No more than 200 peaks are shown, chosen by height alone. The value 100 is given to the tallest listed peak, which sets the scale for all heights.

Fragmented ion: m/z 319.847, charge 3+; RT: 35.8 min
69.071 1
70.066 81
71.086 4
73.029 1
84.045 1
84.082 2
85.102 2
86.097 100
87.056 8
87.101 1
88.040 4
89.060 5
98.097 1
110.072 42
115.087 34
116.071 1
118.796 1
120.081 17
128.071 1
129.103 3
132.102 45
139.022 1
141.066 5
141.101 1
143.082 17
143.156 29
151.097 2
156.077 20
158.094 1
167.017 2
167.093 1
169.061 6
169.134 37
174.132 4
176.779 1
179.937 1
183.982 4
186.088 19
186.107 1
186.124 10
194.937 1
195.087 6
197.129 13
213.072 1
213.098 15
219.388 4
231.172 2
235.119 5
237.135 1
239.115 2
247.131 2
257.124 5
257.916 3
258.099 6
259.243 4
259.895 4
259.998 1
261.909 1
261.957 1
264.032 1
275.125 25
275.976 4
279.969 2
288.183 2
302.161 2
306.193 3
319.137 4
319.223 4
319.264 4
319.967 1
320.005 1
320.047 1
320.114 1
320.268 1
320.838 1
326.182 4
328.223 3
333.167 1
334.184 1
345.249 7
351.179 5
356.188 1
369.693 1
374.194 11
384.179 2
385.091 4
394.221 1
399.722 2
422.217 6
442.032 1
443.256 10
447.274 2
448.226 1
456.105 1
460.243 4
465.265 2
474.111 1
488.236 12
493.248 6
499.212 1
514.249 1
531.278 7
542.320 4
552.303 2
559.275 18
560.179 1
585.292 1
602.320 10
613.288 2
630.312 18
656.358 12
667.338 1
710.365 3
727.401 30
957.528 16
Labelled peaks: [(86.10, "imm L/I"), (70.07, "imm P"), (132.10, "y1"), (110.07, "imm H"), (169.13, "internal PV-CO"), (115.09, "a2"), (275.13, "internal HH"), (186.09, "internal AN"), (630.31, "b6"), (143.08, "b2"), (957.53, "precursor"), (197.13, "internal PV"), (488.24, "internal NVHH"), (374.19, "internal VHH"), (602.32, "a6"), (87.06, "imm N"), (493.25, "b5"), (422.22, "internal ANVH"), (257.12, "b3"), (351.18, "internal NVH"), (235.12, "internal HP"), (328.22, "y3"), (613.29, "b6-NH3"), (231.17, "y2"), (239.12, "b3-H2O"), (399.72, "y7-NH3^2"), (247.13, "b5^2"), (447.27, "y4-H2O"), (158.09, "internal AN-CO"), (237.14, "internal VH"), (87.10, "imm L/I isotope")]
Peptide call: AANVHHPVL [very strong, 99%]
PTMs: none
Backbone bonds with an ion: 6 of 8
Protein's organism: Homo sapiens
Measured neutral mass: 956.519 Da
Order taken from the database: V4-H5

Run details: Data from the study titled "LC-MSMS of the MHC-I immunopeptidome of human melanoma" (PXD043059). The sample material stems from Homo sapiens. Conditions of this sample: extract: MHC class I immunoprecipitated peptides. Which protease was used? None; the peptides were measured undigested. The spectra were recorded on orbitrap.